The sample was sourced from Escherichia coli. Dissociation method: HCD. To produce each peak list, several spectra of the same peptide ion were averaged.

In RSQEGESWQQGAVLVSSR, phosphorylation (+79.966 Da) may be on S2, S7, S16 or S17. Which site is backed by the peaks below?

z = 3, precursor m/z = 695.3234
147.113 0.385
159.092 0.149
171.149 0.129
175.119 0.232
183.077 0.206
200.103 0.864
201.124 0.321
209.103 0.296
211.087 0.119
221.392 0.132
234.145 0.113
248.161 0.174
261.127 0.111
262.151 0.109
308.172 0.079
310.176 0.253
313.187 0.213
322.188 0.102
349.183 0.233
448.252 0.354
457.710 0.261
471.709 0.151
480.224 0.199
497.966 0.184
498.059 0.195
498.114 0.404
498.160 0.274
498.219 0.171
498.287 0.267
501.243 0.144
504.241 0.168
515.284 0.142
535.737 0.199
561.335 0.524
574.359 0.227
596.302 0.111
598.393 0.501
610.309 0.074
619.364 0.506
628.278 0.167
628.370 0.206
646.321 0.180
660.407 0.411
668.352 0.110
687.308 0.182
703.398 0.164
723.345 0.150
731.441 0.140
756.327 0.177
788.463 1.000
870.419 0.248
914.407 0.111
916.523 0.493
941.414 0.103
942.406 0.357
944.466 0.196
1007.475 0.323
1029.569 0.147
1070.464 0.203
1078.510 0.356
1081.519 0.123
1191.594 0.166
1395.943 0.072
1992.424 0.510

ion(s): b4 at 501.243 and b6 at 687.308 | fits: S7 | does not fit: S2. When tested against y5 at 561.335, y8 at 788.463 and y9 at 916.523, the placement at S7 holds and the placement at S16 does not. When tested against y5 at 561.335, y8 at 788.463 and y9 at 916.523, the placement at S7 holds and the placement at S17 does not. site: S7 | peptide: RSQEGES[Phospho]WQQGAVLVSSR.

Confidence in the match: 0.99
Assigned peaks: 159.092 immonium W; 175.119 y1; 262.151 y2; 349.183 y3; 448.252 y4; 471.709 b8-H3PO4++; 501.243 b4; 535.737 b9-H3PO4++; 561.335 y5; 628.278 b11-H3PO4++; 660.407 y6; 687.308 b6; 731.441 y7; 756.327 b7-H3PO4; 788.463 y8; 916.523 y9; 942.406 b8-H3PO4; 1070.464 b9-H3PO4